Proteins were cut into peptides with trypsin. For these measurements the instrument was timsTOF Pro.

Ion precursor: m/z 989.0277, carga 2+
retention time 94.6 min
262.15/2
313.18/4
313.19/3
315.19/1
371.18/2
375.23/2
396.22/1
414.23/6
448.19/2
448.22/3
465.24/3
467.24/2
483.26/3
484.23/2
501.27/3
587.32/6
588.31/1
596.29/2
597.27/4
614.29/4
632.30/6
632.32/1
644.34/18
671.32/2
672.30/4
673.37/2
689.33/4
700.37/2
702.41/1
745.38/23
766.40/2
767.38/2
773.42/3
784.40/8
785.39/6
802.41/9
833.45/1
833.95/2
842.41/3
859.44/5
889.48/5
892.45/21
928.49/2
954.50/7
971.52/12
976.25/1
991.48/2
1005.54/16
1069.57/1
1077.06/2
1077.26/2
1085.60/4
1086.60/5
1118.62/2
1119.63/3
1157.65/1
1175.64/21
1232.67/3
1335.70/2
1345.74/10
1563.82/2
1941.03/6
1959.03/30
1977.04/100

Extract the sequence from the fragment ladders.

With m/z 989.0277 and charge 2+, the precursor has a neutral mass of 1976.041 Da.

The y ladder begins at 19.018 (water plus a proton) and is read from the C-terminus:
y2 262.15: +243.13 = a gap that may be D + K, or R + S (this step gives no order)
y3 375.23: +113.08 = L/I
y5 587.32: +212.09 = a gap that may be D + P (this step gives no order)
y6 644.34: +57.02 = G
y7 745.38: +101.04 = T
y8 892.45: +147.07 = F
y9 1005.54: +113.09 = L/I
y10 1118.62: +113.08 = L/I
y11 1175.64: +57.02 = G
y13 1345.74: +170.10 = a gap that may be A + V, or G + L/I (this step gives no order)
y15 1563.82: +218.08 = a gap that may be A + M(+15.99), or M + S (this step gives no order)
From the last y ion to the whole peptide (MH+): 413.23 = a gap that this step does not resolve

In the b series, reading runs from the N-terminus and begins at a proton (1.007):
b(n) 313.18: +312.17 = a gap that this step does not resolve
b(n) 414.23: +101.05 = T
b(n) 501.27: +87.04 = S
b(n) 632.30: +131.03 = M
b(n) 689.33: +57.03 = G
b(n) 802.41: +113.08 = L/I
b(n) 859.44: +57.03 = G
b(n) 1085.60: +226.16 = possibly L/I + L/I
b(n) 1232.67: +147.07 = F

Together the steps give <gap 312.17>TSMGLGLLFTG<gap 212.09>L<gap 243.13>, with each open stretch written as its mass. Leu and Ile weigh the same, so both are written L.

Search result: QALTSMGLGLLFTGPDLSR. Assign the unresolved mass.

Gap 312.17 -> QAL (312.180)
Gap 212.09 -> PD (212.080)
Gap 243.13 -> SR (243.133)
Whole peptide: calculated 1976.040 Da, measured 1976.041.

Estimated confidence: 99%
Explained peaks: [(262.15, "y2"), (313.18, "b3"), (375.23, "y3"), (396.22, "b4-H2O"), (414.23, "b4"), (483.26, "b5-H2O"), (484.23, "b5-NH3"), (501.27, "b5"), (587.32, "y5"), (614.29, "b6-H2O"), (632.30, "b6"), (644.34, "y6"), (671.32, "b7-H2O"), (672.30, "b7-NH3"), (673.37, "y13(2+)"), (689.33, "b7"), (745.38, "y7"), (773.42, "y15-H2O(2+)"), (784.40, "b8-H2O"), (785.39, "b8-NH3"), (802.41, "b8"), (842.41, "b9-NH3"), (859.44, "b9"), (889.48, "y17(2+)"), (892.45, "y8"), (954.50, "b10-H2O"), (1005.54, "y9"), (1085.60, "b11"), (1118.62, "y10"), (1119.63, "y10+i"), (1157.65, "y11-H2O"), (1175.64, "y11"), (1232.67, "b12"), (1345.74, "y13"), (1563.82, "y15"), (1977.04, "precursor")]